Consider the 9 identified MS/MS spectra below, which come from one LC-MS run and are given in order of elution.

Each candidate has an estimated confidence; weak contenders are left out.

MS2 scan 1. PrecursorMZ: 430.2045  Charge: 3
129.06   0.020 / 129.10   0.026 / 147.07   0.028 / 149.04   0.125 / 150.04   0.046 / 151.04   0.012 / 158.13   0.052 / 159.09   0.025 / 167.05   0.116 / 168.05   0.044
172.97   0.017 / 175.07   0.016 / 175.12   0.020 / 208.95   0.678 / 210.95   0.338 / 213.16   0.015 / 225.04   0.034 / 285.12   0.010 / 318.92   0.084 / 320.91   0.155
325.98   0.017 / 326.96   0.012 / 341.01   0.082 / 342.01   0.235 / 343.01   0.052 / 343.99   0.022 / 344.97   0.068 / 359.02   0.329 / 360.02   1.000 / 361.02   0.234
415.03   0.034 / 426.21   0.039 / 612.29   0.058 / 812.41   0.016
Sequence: SSSSQSIWGGHR (prob. 0.90)
Assigned peaks:
129.06   0.020 [none] / 129.10   0.026 [none] / 147.07   0.028 [a2] / 149.04   0.125 [none] / 150.04   0.046 [none] / 151.04   0.012 [none] / 158.13   0.052 [none] / 159.09   0.025 [W immonium] / 167.05   0.116 [none] / 168.05   0.044 [none]
172.97   0.017 [none] / 175.07   0.016 [b2] / 175.12   0.020 [y1] / 208.95   0.678 [none] / 210.95   0.338 [none] / 213.16   0.015 [none] / 225.04   0.034 [none] / 285.12   0.010 [none] / 318.92   0.084 [none] / 320.91   0.155 [none]
325.98   0.017 [none] / 326.96   0.012 [none] / 341.01   0.082 [none] / 342.01   0.235 [none] / 343.01   0.052 [none] / 343.99   0.022 [none] / 344.97   0.068 [none] / 359.02   0.329 [none] / 360.02   1.000 [none] / 361.02   0.234 [none]
415.03   0.034 [none] / 426.21   0.039 [none] / 612.29   0.058 [y5] / 812.41   0.016 [y7]

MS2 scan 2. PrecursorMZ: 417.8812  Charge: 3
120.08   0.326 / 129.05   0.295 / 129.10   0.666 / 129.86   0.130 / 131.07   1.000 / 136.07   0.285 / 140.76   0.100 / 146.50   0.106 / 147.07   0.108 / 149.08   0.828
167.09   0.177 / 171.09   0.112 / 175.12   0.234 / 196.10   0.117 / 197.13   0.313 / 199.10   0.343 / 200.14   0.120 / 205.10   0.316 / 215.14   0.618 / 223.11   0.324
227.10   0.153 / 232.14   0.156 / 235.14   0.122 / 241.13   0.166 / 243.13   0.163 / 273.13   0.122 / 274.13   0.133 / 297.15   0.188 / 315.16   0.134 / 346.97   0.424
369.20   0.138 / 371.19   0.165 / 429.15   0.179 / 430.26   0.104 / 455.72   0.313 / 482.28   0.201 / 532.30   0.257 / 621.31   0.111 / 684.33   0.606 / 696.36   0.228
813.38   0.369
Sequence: EIVPESDIHGR (prob. 0.99)
Assigned peaks:
120.08   0.326 [none] / 129.05   0.295 [none] / 129.10   0.666 [none] / 129.86   0.130 [none] / 131.07   1.000 [none] / 136.07   0.285 [none] / 140.76   0.100 [none] / 146.50   0.106 [none] / 147.07   0.108 [none] / 149.08   0.828 [none]
167.09   0.177 [none] / 171.09   0.112 [none] / 175.12   0.234 [y1] / 196.10   0.117 [none] / 197.13   0.313 [none] / 199.10   0.343 [none] / 200.14   0.120 [none] / 205.10   0.316 [none] / 215.14   0.618 [a2] / 223.11   0.324 [none]
227.10   0.153 [none] / 232.14   0.156 [y2] / 235.14   0.122 [none] / 241.13   0.166 [none] / 243.13   0.163 [b2] / 273.13   0.122 [none] / 274.13   0.133 [none] / 297.15   0.188 [none] / 315.16   0.134 [none] / 346.97   0.424 [none]
369.20   0.138 [y3] / 371.19   0.165 [none] / 429.15   0.179 [int PESD] / 430.26   0.104 [none] / 455.72   0.313 [y8++] / 482.28   0.201 [y4] / 532.30   0.257 [none] / 621.31   0.111 [none] / 684.33   0.606 [y6] / 696.36   0.228 [none]
813.38   0.369 [y7]

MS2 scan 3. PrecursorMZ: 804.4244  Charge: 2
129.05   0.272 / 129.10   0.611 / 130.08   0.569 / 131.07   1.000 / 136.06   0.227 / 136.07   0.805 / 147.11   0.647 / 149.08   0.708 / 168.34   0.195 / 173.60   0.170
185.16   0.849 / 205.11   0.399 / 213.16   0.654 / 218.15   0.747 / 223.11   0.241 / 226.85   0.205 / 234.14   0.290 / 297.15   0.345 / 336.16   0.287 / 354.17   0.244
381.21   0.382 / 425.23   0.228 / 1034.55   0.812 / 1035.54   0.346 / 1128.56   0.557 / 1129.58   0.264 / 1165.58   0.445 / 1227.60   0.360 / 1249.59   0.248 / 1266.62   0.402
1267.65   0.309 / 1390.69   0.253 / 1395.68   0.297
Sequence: VLETMPTRAEVYAK (prob. 0.90)
Assigned peaks:
129.05   0.272 [none] / 129.10   0.611 [y1-H2O] / 130.08   0.569 [y1-NH3] / 131.07   1.000 [none] / 136.06   0.227 [none] / 136.07   0.805 [Y immonium] / 147.11   0.647 [y1] / 149.08   0.708 [none] / 168.34   0.195 [none] / 173.60   0.170 [none]
185.16   0.849 [a2] / 205.11   0.399 [none] / 213.16   0.654 [b2] / 218.15   0.747 [y2] / 223.11   0.241 [none] / 226.85   0.205 [none] / 234.14   0.290 [none] / 297.15   0.345 [none] / 336.16   0.287 [none] / 354.17   0.244 [none]
381.21   0.382 [y3] / 425.23   0.228 [b4-H2O] / 1034.55   0.812 [y9] / 1035.54   0.346 [none] / 1128.56   0.557 [b10] / 1129.58   0.264 [none] / 1165.58   0.445 [y10] / 1227.60   0.360 [none] / 1249.59   0.248 [none] / 1266.62   0.402 [y11]
1267.65   0.309 [none] / 1390.69   0.253 [b12] / 1395.68   0.297 [y12]

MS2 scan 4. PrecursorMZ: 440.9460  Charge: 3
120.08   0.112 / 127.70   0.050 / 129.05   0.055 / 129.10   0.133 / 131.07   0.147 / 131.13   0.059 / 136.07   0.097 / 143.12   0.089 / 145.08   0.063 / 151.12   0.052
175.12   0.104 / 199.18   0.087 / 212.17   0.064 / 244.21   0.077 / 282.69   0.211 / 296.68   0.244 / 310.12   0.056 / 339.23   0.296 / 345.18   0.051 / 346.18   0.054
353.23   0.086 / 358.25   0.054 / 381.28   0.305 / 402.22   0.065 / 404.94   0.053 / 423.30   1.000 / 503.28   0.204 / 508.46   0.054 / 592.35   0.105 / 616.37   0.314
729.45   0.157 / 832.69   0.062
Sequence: RKGIHIINLTR (prob. 0.90)
Protein match: Small ribosomal subunit protein uS2c (rps2, P56797); Protein positions: 39-49; Protein's organism: Arabidopsis thaliana
Assigned peaks:
120.08   0.112 [none] / 127.70   0.050 [none] / 129.05   0.055 [none] / 129.10   0.133 [none] / 131.07   0.147 [none] / 131.13   0.059 [none] / 136.07   0.097 [none] / 143.12   0.089 [none] / 145.08   0.063 [none] / 151.12   0.052 [none]
175.12   0.104 [y1] / 199.18   0.087 [none] / 212.17   0.064 [none] / 244.21   0.077 [none] / 282.69   0.211 [none] / 296.68   0.244 [b5++] / 310.12   0.056 [none] / 339.23   0.296 [none] / 345.18   0.051 [none] / 346.18   0.054 [none]
353.23   0.086 [b6++] / 358.25   0.054 [none] / 381.28   0.305 [none] / 402.22   0.065 [none] / 404.94   0.053 [none] / 423.30   1.000 [none] / 503.28   0.204 [y4] / 508.46   0.054 [none] / 592.35   0.105 [b5] / 616.37   0.314 [y5]
729.45   0.157 [y6] / 832.69   0.062 [none]

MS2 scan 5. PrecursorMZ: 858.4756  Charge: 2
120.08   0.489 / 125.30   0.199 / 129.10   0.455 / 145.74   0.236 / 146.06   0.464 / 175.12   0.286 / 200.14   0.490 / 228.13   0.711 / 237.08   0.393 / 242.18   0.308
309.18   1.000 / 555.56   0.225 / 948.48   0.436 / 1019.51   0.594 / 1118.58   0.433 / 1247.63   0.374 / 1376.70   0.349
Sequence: NLIKEVAGQAPYEKR (prob. 0.90)
Assigned peaks:
120.08   0.489 [none] / 125.30   0.199 [none] / 129.10   0.455 [none] / 145.74   0.236 [none] / 146.06   0.464 [none] / 175.12   0.286 [y1] / 200.14   0.490 [a2] / 228.13   0.711 [b2] / 237.08   0.393 [none] / 242.18   0.308 [none]
309.18   1.000 [none] / 555.56   0.225 [none] / 948.48   0.436 [y8] / 1019.51   0.594 [y9] / 1118.58   0.433 [y10] / 1247.63   0.374 [y11] / 1376.70   0.349 [none]

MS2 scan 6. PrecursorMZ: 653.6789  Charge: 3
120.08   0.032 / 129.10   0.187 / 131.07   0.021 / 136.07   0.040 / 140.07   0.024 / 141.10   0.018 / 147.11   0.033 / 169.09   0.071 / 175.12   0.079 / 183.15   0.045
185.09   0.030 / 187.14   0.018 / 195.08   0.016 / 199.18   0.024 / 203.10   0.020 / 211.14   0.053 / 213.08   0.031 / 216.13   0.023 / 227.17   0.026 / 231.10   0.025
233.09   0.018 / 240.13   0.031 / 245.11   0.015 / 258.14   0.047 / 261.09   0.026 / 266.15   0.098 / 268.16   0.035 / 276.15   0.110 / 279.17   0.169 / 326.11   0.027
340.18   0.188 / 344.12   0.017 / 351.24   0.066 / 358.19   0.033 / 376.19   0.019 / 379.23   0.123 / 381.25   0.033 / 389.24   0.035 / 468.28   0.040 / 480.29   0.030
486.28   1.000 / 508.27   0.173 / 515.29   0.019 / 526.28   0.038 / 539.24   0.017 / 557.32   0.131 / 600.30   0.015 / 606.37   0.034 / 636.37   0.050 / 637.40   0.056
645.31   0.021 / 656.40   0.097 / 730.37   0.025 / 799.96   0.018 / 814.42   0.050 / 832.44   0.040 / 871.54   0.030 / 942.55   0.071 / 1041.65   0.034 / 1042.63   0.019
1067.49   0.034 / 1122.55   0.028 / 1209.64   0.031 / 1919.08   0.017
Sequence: ETMEEQGLVASKPVAITR (prob. 0.90)
Assigned peaks:
120.08   0.032 [none] / 129.10   0.187 [none] / 131.07   0.021 [none] / 136.07   0.040 [none] / 140.07   0.024 [none] / 141.10   0.018 [none] / 147.11   0.033 [none] / 169.09   0.071 [none] / 175.12   0.079 [y1] / 183.15   0.045 [none]
185.09   0.030 [none] / 187.14   0.018 [none] / 195.08   0.016 [none] / 199.18   0.024 [none] / 203.10   0.020 [a2] / 211.14   0.053 [none] / 213.08   0.031 [b2-H2O] / 216.13   0.023 [none] / 227.17   0.026 [none] / 231.10   0.025 [b2]
233.09   0.018 [none] / 240.13   0.031 [none] / 245.11   0.015 [none] / 258.14   0.047 [none] / 261.09   0.026 [none] / 266.15   0.098 [none] / 268.16   0.035 [none] / 276.15   0.110 [none] / 279.17   0.169 [none] / 326.11   0.027 [none]
340.18   0.188 [none] / 344.12   0.017 [b3-H2O] / 351.24   0.066 [none] / 358.19   0.033 [none] / 376.19   0.019 [none] / 379.23   0.123 [none] / 381.25   0.033 [none] / 389.24   0.035 [none] / 468.28   0.040 [none] / 480.29   0.030 [none]
486.28   1.000 [none] / 508.27   0.173 [none] / 515.29   0.019 [none] / 526.28   0.038 [none] / 539.24   0.017 [none] / 557.32   0.131 [none] / 600.30   0.015 [none] / 606.37   0.034 [y12++] / 636.37   0.050 [none] / 637.40   0.056 [none]
645.31   0.021 [none] / 656.40   0.097 [y6] / 730.37   0.025 [none] / 799.96   0.018 [none] / 814.42   0.050 [none] / 832.44   0.040 [none] / 871.54   0.030 [y8] / 942.55   0.071 [y9] / 1041.65   0.034 [y10] / 1042.63   0.019 [none]
1067.49   0.034 [none] / 1122.55   0.028 [none] / 1209.64   0.031 [none] / 1919.08   0.017 [none]

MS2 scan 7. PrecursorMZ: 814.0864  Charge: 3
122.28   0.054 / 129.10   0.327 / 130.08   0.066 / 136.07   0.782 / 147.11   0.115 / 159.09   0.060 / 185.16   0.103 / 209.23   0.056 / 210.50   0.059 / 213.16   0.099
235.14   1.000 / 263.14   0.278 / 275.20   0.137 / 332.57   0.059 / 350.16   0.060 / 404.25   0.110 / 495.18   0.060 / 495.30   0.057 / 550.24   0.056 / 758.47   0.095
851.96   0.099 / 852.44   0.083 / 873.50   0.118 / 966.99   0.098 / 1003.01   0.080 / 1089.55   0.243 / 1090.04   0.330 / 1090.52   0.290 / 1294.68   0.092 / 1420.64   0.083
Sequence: YVSSATEHSAIGNHIDQLIEKK (prob. 0.90)
Assigned peaks:
122.28   0.054 [none] / 129.10   0.327 [y1-H2O] / 130.08   0.066 [y1-NH3] / 136.07   0.782 [Y immonium] / 147.11   0.115 [y1] / 159.09   0.060 [none] / 185.16   0.103 [none] / 209.23   0.056 [none] / 210.50   0.059 [none] / 213.16   0.099 [none]
235.14   1.000 [a2] / 263.14   0.278 [b2] / 275.20   0.137 [y2] / 332.57   0.059 [none] / 350.16   0.060 [none] / 404.25   0.110 [y3] / 495.18   0.060 [none] / 495.30   0.057 [none] / 550.24   0.056 [none] / 758.47   0.095 [y6]
851.96   0.099 [y15++] / 852.44   0.083 [none] / 873.50   0.118 [y7] / 966.99   0.098 [y17++] / 1003.01   0.080 [none] / 1089.55   0.243 [y20++] / 1090.04   0.330 [none] / 1090.52   0.290 [none] / 1294.68   0.092 [none] / 1420.64   0.083 [none]

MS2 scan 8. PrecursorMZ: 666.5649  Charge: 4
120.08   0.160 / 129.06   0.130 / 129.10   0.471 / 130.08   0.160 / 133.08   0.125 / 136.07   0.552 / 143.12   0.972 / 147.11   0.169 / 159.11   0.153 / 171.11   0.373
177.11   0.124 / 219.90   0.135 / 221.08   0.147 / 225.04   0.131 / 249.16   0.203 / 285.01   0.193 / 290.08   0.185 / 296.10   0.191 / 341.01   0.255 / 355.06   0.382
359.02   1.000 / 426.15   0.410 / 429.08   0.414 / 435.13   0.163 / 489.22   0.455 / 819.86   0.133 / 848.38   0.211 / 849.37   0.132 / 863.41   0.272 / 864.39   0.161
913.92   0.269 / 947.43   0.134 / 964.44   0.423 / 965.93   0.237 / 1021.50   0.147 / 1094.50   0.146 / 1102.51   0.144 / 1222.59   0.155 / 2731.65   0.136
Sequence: AVEC(cam)YITTSSEAEKFVC(cam)AKPC(cam)GR (prob. 0.90)
Assigned peaks:
120.08   0.160 [F immonium] / 129.06   0.130 [none] / 129.10   0.471 [none] / 130.08   0.160 [none] / 133.08   0.125 [none] / 136.07   0.552 [Y immonium] / 143.12   0.972 [a2] / 147.11   0.169 [none] / 159.11   0.153 [none] / 171.11   0.373 [b2]
177.11   0.124 [none] / 219.90   0.135 [none] / 221.08   0.147 [none] / 225.04   0.131 [none] / 249.16   0.203 [none] / 285.01   0.193 [none] / 290.08   0.185 [none] / 296.10   0.191 [none] / 341.01   0.255 [none] / 355.06   0.382 [none]
359.02   1.000 [none] / 426.15   0.410 [none] / 429.08   0.414 [none] / 435.13   0.163 [none] / 489.22   0.455 [y4] / 819.86   0.133 [none] / 848.38   0.211 [y7] / 849.37   0.132 [none] / 863.41   0.272 [none] / 864.39   0.161 [none]
913.92   0.269 [y16++] / 947.43   0.134 [none] / 964.44   0.423 [y17++] / 965.93   0.237 [none] / 1021.50   0.147 [none] / 1094.50   0.146 [y9] / 1102.51   0.144 [y19++] / 1222.59   0.155 [none] / 2731.65   0.136 [none]

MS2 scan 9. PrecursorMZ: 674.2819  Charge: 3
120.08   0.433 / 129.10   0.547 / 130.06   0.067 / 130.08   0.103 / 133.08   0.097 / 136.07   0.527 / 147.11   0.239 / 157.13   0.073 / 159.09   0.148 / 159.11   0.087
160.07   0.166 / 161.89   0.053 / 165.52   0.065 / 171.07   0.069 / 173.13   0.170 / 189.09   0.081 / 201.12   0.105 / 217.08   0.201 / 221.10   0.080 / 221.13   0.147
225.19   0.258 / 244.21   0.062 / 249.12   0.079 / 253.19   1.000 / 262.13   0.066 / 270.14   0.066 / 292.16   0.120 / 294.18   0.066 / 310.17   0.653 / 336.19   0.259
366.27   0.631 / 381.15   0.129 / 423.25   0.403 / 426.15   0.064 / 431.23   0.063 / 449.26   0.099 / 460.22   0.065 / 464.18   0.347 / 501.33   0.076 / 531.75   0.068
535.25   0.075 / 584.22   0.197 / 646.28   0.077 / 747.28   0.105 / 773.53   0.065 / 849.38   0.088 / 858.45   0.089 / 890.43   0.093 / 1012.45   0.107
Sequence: HC(cam)TGQYFDYWQC(cam)IDK (prob. 0.90)
Assigned peaks:
120.08   0.433 [F immonium] / 129.10   0.547 [y1-H2O] / 130.06   0.067 [none] / 130.08   0.103 [y1-NH3] / 133.08   0.097 [none] / 136.07   0.527 [Y immonium] / 147.11   0.239 [y1] / 157.13   0.073 [none] / 159.09   0.148 [W immonium] / 159.11   0.087 [none]
160.07   0.166 [none] / 161.89   0.053 [none] / 165.52   0.065 [none] / 171.07   0.069 [none] / 173.13   0.170 [none] / 189.09   0.081 [none] / 201.12   0.105 [none] / 217.08   0.201 [none] / 221.10   0.080 [none] / 221.13   0.147 [none]
225.19   0.258 [none] / 244.21   0.062 [none] / 249.12   0.079 [none] / 253.19   1.000 [none] / 262.13   0.066 [y2] / 270.14   0.066 [none] / 292.16   0.120 [none] / 294.18   0.066 [none] / 310.17   0.653 [none] / 336.19   0.259 [none]
366.27   0.631 [none] / 381.15   0.129 [none] / 423.25   0.403 [none] / 426.15   0.064 [none] / 431.23   0.063 [none] / 449.26   0.099 [none] / 460.22   0.065 [none] / 464.18   0.347 [none] / 501.33   0.076 [none] / 531.75   0.068 [none]
535.25   0.075 [y4] / 584.22   0.197 [b5] / 646.28   0.077 [y5-NH3] / 747.28   0.105 [b6] / 773.53   0.065 [none] / 849.38   0.088 [y6] / 858.45   0.089 [none] / 890.43   0.093 [none] / 1012.45   0.107 [y7]

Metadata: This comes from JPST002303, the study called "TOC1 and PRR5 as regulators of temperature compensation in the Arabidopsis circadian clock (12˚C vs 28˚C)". This sample is of Arabidopsis thaliana origin. The study asks how the Arabidopsis circadian clock keeps a period near 24 h across ambient temperatures, focusing on the clock proteins TOC1 and PRR5 and their temperature-dependent degradation by the E3 ligase LKP2. These proteomics runs compare plants at 12 °C and 28 °C. Proteins were digested with trypsin. Mass spectrometer Orbitrap Exploris 480, fragmentation HCD.